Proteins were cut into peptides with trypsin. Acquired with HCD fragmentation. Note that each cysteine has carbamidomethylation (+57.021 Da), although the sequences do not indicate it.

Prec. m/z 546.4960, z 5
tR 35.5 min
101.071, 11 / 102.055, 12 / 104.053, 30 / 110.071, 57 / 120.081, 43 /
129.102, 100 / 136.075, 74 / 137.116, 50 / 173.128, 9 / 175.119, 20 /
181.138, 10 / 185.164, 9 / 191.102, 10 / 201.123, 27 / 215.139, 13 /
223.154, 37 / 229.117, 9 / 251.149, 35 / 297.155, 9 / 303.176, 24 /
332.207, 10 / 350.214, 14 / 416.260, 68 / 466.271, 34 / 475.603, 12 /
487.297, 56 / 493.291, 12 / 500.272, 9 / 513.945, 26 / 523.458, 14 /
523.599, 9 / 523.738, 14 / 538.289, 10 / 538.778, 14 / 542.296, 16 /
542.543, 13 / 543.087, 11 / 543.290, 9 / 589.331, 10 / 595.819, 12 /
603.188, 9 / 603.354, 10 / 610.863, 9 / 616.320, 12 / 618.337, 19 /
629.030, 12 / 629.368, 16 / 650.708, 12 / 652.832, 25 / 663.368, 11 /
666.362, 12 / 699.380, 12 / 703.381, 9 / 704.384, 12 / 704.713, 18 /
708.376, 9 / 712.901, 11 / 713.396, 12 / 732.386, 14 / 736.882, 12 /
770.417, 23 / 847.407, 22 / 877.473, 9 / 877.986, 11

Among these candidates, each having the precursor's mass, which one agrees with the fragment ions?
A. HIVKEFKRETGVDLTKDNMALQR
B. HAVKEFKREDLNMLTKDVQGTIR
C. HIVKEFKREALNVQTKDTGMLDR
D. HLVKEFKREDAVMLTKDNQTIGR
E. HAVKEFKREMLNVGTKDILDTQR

A, which is HIVKEFKRETGVDLTKDNMALQR.

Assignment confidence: confident
Fragment assignments: y(1) +R 175.119, y(2) +Q 303.176, y(3) +L 416.260, y(4) +A 487.297, y(5) +M 618.337, y(6) +N 732.386, y(7) +D 847.407, y(9)^2+ +TK 538.778, y(11)^2+ +DL 652.832, y(16)^3+ 616.320, b(2) +HI 251.149, b(3) +V 350.214, b(11)^2+ 663.368, b(12)^2+ +V 712.901, b(12)^3+ 475.603, b(13)^2+ +D 770.417, b(13)^3+ 513.945, b(15)^2+ +LT 877.473, b(17)^3+ +KD 666.362, b(3)-18 332.207, a(2) 223.154, precursor-17^5+ 543.087, internal-DL-28 201.123, internal-LT 215.139, internal-DL 229.117, Imm-Q 101.071, Imm-E 102.055, Imm-M 104.053, Imm-H 110.071, Imm-F 120.081, precursor-17^5+ isotope 543.290, b(12)^2+ isotope 713.396